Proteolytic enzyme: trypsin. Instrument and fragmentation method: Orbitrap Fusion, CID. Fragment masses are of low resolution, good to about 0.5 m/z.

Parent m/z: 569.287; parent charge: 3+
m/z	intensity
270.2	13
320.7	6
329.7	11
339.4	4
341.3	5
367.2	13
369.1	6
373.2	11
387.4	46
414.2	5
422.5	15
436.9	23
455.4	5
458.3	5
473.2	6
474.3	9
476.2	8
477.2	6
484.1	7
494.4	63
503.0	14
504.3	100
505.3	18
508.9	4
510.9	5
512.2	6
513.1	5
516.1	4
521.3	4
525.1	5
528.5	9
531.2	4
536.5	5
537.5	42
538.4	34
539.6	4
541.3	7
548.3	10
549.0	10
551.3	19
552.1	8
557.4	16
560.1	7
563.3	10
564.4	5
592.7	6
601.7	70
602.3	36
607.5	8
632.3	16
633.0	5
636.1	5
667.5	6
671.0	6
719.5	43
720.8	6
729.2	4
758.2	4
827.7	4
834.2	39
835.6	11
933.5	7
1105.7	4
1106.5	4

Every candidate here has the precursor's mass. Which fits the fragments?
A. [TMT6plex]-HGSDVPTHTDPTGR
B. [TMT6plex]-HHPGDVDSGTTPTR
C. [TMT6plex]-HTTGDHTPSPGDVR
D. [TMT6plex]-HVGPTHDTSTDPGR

[TMT6plex]-HHPGDVDSGTTPTR, labeled B. The matched b and y ions number 3 for A, 17 for B, 2 for C and 4 for D.

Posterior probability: 99%
Ion assignments: [(329.7, "b4++"), (367.2, "b1"), (373.2, "y3"), (387.4, "b5++"), (436.9, "b6++"), (474.3, "y4"), (476.2, "a2"), (494.4, "b7++"), (504.3, "b2"), (505.3, "b2 iso1"), (537.5, "b8++"), (557.4, "b9-H2O++ or y5-H2O"), (563.3, "precursor-H2O+++"), (601.7, "y12++"), (632.3, "y6"), (667.5, "b11++"), (719.5, "y7"), (834.2, "y8"), (933.5, "y9"), (1105.7, "y11"), (1106.5, "y11 iso1")]